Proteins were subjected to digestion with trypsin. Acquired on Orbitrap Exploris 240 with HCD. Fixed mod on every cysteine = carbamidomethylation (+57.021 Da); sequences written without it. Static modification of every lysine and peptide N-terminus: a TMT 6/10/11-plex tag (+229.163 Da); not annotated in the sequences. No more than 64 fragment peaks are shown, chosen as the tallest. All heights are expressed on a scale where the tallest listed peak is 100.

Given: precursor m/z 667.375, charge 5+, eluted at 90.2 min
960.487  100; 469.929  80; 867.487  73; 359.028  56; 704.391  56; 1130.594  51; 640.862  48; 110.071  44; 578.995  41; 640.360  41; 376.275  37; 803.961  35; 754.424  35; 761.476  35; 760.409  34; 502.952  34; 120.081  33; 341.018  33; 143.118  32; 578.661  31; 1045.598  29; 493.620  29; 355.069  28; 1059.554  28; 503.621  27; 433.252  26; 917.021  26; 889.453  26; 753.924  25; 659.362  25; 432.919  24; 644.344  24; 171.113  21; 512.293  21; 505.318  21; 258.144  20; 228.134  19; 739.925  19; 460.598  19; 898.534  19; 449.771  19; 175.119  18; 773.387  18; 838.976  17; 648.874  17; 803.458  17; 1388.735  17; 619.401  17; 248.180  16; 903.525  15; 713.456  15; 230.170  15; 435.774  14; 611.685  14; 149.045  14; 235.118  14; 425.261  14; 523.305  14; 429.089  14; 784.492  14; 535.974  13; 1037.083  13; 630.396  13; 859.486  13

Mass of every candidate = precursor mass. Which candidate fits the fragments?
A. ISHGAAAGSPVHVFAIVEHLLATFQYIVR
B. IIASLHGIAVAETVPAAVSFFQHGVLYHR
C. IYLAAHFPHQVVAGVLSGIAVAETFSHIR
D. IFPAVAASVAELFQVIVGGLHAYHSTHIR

Candidate C.

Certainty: secure
Fragment annotation: y1 = 175.119, y3 = 425.261, y4 = 512.293, y5 = 659.362, y6 = 760.409, y7 = 889.453, y8 = 960.487, y9 = 1059.554, y10 = 1130.594, b3 = 619.401, b5 = 761.476, b6 = 898.534, b6++ = 449.771, b7 = 1045.598, b7++ = 523.305, b9++ = 640.360, b10++ = 704.391, b10+++ = 469.929, b11++ = 753.924, b11+++ = 502.952, b12++ = 803.458, b12+++ = 535.974, b13++ = 838.976, b14++ = 867.487, b14+++ = 578.661, b15++ = 917.021, b15+++ = 611.685, b18-NH3++ = 1037.083, internal VA-CO = 143.118, internal VA = 171.113, internal QV = 228.134, internal PH = 235.118, internal LSG = 258.144, imm H = 110.071, imm F = 120.081, tag ion = 230.170, b14+++ M+1 = 578.995, b9++ M+1 = 640.862, b11++ M+1 = 754.424